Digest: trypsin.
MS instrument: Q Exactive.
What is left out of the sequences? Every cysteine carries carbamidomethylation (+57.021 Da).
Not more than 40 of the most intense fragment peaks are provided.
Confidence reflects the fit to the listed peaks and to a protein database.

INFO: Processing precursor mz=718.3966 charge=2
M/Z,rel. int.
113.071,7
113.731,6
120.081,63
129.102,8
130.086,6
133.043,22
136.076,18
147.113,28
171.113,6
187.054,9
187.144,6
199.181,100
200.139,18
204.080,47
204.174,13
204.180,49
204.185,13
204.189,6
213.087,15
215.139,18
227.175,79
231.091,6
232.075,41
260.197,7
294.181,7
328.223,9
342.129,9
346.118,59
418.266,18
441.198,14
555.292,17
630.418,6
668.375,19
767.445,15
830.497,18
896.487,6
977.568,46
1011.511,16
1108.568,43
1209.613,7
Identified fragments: 147.113 is y1 +K, 294.181 is y2 +F, 555.292 is y4 +NF, 668.375 is y5 +I, 767.445 is y6 +V, 896.487 is y7 +E, 1011.511 is y8 +D, 1108.568 is y9 +P, 1209.613 is y10 +T, 227.175 is b2 +IL, 328.223 is b3 +T, 129.102 is y1-H2O, 130.086 is y1-NH3, 199.181 is a2, 187.144 is internal LT-CO, 213.087 is internal PD, 215.139 is internal LT, 342.129 is internal PDE, 441.198 is internal PDEV, 120.081 is Imm-F
Match: ILTPDEVINFFK
Posterior probability: 99%
Lower-ranked matches: none in contention
Precursor error: +1.9 ppm
Intensity explained: 54%
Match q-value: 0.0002
Precursor neutral mass: 1434.779 Da